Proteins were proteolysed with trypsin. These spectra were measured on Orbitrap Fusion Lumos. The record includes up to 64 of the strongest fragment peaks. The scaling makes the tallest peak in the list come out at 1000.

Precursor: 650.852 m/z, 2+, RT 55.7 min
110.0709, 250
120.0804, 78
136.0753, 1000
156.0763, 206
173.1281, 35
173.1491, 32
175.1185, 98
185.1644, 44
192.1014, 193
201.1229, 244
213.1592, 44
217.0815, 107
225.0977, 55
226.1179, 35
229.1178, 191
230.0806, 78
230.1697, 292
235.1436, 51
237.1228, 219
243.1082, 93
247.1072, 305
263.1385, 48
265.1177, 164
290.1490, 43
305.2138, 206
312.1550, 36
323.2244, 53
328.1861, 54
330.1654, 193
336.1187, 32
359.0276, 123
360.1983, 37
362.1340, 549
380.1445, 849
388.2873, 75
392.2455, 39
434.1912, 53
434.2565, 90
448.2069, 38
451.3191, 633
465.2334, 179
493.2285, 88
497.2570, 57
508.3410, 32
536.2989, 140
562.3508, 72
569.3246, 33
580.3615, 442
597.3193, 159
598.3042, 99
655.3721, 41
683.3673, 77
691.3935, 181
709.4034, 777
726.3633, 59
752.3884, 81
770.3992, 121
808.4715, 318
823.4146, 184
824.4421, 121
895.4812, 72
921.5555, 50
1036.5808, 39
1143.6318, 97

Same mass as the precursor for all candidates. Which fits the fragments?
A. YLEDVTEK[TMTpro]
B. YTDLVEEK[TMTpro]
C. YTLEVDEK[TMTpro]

Best fit: B

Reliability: 99%
Peak assignments: immonium Y at 136.08; int. LV-CO at 185.16; int. DL-CO at 201.12; int. LV at 213.16; int. TD at 217.08; int. DL at 229.12; a2 at 237.12; b2-H2O at 247.11; b2 at 265.12; whole tag at 305.21; int. TDL-H2O at 312.16; int. DLV at 328.19; int. TDL at 330.17; b3-H2O at 362.13; b3 at 380.14; y1 at 451.32; a4 at 465.23; b4 at 493.23; y2-H2O at 562.35; y7²⁺ at 569.32; y2 at 580.36; y3-H2O at 691.39; y3 at 709.40; y4 at 808.47; y5 at 921.56; y6 at 1036.58